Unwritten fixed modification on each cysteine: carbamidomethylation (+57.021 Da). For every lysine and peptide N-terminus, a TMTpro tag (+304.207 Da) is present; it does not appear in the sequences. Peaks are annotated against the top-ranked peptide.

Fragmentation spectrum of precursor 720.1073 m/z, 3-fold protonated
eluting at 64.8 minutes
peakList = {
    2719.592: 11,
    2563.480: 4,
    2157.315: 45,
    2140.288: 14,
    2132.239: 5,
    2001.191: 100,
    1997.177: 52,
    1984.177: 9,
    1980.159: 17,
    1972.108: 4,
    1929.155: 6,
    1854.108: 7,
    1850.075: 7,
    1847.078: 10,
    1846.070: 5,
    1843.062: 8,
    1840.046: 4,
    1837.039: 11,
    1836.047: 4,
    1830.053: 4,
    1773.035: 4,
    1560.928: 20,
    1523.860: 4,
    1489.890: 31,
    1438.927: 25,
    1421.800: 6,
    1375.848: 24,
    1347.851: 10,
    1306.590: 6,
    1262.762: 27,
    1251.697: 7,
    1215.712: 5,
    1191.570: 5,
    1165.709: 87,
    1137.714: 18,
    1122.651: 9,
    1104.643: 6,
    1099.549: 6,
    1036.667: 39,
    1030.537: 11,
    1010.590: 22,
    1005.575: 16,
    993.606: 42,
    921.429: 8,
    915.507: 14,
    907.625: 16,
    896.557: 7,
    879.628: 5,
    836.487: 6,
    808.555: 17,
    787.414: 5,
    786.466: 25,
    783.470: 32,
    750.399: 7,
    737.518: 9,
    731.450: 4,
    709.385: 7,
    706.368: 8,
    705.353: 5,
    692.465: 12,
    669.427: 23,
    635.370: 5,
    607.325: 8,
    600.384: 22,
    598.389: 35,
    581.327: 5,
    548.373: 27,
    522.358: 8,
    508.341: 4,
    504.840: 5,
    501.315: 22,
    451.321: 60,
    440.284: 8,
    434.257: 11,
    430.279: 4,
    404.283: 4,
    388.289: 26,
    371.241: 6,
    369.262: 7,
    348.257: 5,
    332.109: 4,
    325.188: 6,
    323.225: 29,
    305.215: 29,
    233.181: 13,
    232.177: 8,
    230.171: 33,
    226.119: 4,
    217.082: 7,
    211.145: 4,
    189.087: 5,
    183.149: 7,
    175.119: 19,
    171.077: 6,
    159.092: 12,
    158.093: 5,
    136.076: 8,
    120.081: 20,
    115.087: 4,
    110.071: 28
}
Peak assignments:
y1	451.321
y2	598.389
y3	669.427
y4	783.470
y5	896.557
y6	993.606
y7	1122.651
y8	1251.697
y10	1421.800
b1	737.518
b1++	369.262
b2	808.555
b3	907.625
b4	1036.667
b5	1165.709
b6	1262.762
b7	1375.848
b8	1489.890
b9	1560.928
y7-H2O	1104.643
a3	879.628
a5	1137.714
a7	1347.851
internal PLN	325.188
imm. F	120.081
tag ion	305.215
Best candidate: KAVEEPLNAFK [99%]
Mods: only the fixed ones
Theoretical neutral mass: 2157.2979 Da
Error: +1.0 ppm
Explained intensity: 40%
Bond coverage: 10 of 10
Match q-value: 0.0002
Neutral mass: 2157.300 Da

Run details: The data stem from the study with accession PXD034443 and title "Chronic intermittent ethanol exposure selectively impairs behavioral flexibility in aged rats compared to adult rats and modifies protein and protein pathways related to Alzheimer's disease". Species sampled: Rattus norvegicus. Recorded for this sample: material: hippocampus; time: young adult (8 weeks old at start); tmt mix: ethanol gavage and water gavage rats; fraction: 11. Enzymatic digestion was performed using trypsin. The experiment used Q Exactive HF as its mass spectrometer.